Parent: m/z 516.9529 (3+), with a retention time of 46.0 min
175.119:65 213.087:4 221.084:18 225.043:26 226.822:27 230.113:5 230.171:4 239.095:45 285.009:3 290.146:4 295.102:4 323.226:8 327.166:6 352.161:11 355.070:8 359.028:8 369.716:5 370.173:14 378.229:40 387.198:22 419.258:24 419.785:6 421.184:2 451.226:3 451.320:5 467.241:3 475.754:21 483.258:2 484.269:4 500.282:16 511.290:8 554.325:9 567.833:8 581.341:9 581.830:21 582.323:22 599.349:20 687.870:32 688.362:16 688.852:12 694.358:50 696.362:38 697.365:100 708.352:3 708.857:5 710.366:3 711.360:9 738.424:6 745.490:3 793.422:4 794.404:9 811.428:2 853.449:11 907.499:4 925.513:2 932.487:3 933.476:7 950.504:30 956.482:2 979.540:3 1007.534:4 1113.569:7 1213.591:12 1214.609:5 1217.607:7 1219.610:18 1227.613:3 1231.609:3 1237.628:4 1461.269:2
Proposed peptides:
  (+304.21)-NYPDRVLPDR (prob. 99%)
Modifications: a TMTpro tag on the N-terminus
Monoisotopic mass: 1547.8381 Da
Intensity explained: 44%
Precursor neutral mass: 1547.837 Da
Residues the ladder does not order: P3-D4
Fragment annotation: y1 at 175.119, internal PD at 213.087, y2 at 290.146, y6-17^2 at 369.716, y3-17 at 370.173, y6^2 at 378.229, y3 at 387.198, b1 at 419.258, b5-17^2 at 467.241, b5^2 at 475.754, y4-17 at 483.258, y8^2 at 484.269, y4 at 500.282, a2 at 554.325, y5-18 at 581.341, b7^2 at 581.830, b2 at 582.323, y5 at 599.349, b9^2 at 687.870, y6-17 at 738.424, b4 at 794.404, y7-17 at 853.449, b5-18 at 932.487, b5-17 at 933.476, b5 at 950.504, y9-17 at 1113.569

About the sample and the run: Proteins were digested with trypsin. Mass spectrometer used: Orbitrap Fusion Lumos.